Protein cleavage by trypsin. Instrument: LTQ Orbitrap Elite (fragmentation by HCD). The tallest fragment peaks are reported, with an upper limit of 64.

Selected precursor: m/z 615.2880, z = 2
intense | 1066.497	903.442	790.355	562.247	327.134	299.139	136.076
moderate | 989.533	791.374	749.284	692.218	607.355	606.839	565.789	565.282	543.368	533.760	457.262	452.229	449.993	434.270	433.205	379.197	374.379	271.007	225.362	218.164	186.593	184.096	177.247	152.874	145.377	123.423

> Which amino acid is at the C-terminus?
Arginine, symbol R.

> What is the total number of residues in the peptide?
The peptide has 8 residues.

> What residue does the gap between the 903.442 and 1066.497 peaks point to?
Gap of 163.055 observed, consistent with residue mass 163.063 for tyrosine (Y).

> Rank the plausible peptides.
  YYLK[+100.0160]EEER (prob. 99%)

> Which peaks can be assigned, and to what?
903.442 -> y6 | 299.139 -> a2 | 790.355 -> y5 | 327.134 -> b2 | 136.076 -> Imm-Y | 562.247 -> y4 | 1066.497 -> y7 | 452.229 -> y6(2+) | 533.760 -> y7(2+) | 433.205 -> y3

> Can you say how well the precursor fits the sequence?
Since the calculated m/z is 615.2879, the error works out to +0.2 ppm.

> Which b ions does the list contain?
b2.